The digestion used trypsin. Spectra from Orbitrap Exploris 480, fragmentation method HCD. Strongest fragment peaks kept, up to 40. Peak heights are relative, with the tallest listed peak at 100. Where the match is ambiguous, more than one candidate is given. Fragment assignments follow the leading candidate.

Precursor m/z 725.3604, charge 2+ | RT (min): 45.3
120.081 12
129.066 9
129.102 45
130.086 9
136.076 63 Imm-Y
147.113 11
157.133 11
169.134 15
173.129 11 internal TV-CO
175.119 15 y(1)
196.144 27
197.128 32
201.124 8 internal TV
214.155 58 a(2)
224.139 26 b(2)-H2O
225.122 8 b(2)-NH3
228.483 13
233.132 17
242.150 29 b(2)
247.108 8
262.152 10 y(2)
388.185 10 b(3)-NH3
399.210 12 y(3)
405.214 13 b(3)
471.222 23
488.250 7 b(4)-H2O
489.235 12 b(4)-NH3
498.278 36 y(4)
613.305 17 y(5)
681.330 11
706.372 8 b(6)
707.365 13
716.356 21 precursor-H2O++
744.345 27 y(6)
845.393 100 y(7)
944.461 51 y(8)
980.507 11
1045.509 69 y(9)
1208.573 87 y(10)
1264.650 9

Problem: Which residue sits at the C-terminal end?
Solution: It is arginine (R).

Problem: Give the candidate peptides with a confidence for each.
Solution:
1. QLYTVTMDVHSR, confident, 99%

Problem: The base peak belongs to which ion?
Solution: m/z 845.393 corresponds to y(7), i.e. the last 7 residues (TMDVHSR), charge 1+.

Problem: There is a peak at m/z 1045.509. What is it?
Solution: The ion observed at m/z 1045.509 is y(9). It represents the last 9 residues (TVTMDVHSR), charge 1+.

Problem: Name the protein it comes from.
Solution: RNA cytidine acetyltransferase (NAT10, Q9H0A0), residues 159 to 170.

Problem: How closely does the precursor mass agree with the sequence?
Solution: The theoretical m/z is 725.3614, which gives an error of -1.3 ppm.